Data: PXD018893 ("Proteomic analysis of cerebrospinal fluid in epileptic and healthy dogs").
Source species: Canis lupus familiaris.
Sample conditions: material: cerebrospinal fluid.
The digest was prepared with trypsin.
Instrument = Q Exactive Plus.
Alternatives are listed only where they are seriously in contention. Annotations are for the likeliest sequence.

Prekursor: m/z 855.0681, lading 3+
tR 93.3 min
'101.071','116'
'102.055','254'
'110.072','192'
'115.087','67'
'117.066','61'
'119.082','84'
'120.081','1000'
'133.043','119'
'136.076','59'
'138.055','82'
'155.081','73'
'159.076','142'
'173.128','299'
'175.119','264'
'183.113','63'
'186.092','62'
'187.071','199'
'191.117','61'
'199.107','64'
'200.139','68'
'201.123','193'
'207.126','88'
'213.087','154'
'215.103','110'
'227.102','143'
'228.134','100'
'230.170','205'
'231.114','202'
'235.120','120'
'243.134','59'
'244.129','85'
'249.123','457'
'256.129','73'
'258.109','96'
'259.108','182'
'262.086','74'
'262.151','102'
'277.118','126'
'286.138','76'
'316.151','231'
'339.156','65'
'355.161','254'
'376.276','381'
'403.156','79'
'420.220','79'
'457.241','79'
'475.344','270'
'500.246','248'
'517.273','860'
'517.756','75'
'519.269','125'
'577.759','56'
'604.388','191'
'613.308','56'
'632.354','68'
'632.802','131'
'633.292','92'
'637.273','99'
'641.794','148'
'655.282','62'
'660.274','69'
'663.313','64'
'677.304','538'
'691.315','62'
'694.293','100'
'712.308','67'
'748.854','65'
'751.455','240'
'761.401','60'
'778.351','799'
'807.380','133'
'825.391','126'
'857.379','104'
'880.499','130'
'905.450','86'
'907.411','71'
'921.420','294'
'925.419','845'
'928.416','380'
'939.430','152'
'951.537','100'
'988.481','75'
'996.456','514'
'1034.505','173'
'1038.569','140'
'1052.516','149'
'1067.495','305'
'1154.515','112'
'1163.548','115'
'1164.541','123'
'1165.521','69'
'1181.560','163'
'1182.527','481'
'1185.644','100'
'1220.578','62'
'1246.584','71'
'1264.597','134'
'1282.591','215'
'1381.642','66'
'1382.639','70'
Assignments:
175.119 y1
262.151 y2
420.220 y4
517.273 y5
677.304 y6
339.156 y6²⁺
778.351 y7
925.419 y8
996.456 y9
1067.495 y10
1182.527 y11
1382.639 y13
277.118 b2
655.282 b6
712.308 b7
825.391 b8
939.430 b9
1052.516 b10
1181.560 b11
748.854 b14²⁺
500.246 y5-NH3
660.274 y6-NH3
907.411 y8-H2O
259.108 b2-H2O
637.273 b6-H2O
694.293 b7-H2O
807.380 b8-H2O
921.420 b9-H2O
1034.505 b10-H2O
517.756 b10-H2O²⁺
1163.548 b11-H2O
1164.541 b11-NH3
1264.597 b12-H2O
632.802 b12-H2O²⁺
633.292 b12-NH3²⁺
102.055 a1
249.123 a2
155.081 int. PG
159.076 int. GT
173.128 int. TV-CO
183.113 int. TV-H2O
187.071 int. DA
200.139 int. IN-CO
201.123 int. TV
207.126 int. PH-CO
215.103 int. VD
228.134 int. IN
235.120 int. PH
243.134 int. LE
256.129 int. PGT
258.109 int. DAA
262.086 int. TC(cam)
286.138 int. VDA
316.151 int. TVD
519.269 int. PHGIN
632.354 int. PHGINL
110.072 imm. H
120.081 imm. F
133.043 imm. C(cam)
Putative peptide: EFGSPHGINLETVDAAFTC(cam)PGTSR
Estimated probability: 99%
PTMs: carbamidomethylation on C19
Molecular formula: C110H167N31O38S
Precursor mass error: +0.6 ppm
Explained intensity: 70%
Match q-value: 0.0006
Measured neutral mass: 2562.182 Da
Order not shown by the fragments: E1-F2, G3-H6, T12-V13, G21-T22